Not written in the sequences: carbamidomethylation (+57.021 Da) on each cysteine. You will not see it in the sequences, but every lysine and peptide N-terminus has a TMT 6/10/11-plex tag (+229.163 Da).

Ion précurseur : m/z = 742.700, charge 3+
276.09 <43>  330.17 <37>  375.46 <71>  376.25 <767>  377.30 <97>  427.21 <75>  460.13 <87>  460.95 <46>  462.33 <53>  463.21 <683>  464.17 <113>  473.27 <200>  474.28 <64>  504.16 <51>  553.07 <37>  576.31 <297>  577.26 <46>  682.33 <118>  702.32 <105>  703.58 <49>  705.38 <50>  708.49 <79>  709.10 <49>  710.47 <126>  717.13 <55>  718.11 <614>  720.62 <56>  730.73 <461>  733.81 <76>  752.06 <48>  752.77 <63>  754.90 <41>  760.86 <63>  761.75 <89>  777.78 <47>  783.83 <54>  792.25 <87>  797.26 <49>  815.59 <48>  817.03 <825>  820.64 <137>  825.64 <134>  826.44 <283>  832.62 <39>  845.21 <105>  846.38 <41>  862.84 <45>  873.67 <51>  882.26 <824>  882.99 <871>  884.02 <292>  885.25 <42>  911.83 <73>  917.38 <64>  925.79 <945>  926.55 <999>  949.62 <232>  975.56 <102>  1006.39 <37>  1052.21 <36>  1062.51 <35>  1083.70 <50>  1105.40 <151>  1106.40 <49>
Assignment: DSCEDIGVEEASELSK 0.99
Modifications: only the fixed ones
Formula: C86[13C]8H154N20[15N]2O37S
Bonds covered: 8 of 15
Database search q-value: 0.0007
Protein: Adenylate cyclase type 9 (Adcy9, P51830)
Species: Mus musculus
Neutral mass: 2225.078 Da
Fragment matches:
376.25,y1+
377.30,y1+ M+1
463.21,y2+
464.17,y2+ M+1
576.31,y3+
577.26,y3+ M+1
682.33,b10++
705.38,y4+
718.11,b11++
761.75,b12++
792.25,y5+
817.03,b13-H2O++
825.64,b13++
882.26,b14++
925.79,b15++
1006.39,b7+
1105.40,b8+
1106.40,b8+ M+1

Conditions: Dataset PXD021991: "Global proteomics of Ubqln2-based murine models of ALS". The study's record names Homo sapiens and Mus musculus. The sample: material: hippocampus; tmt channels: Ubqln2 knockout and wild type littermates mixed; method: TMT10-plex SPS-MS3, Orbitrap Fusion; fraction: 4. enzyme=trypsin. Spectra were acquired by CID fragmentation. Fragment m/z values are accurate only to about 0.5.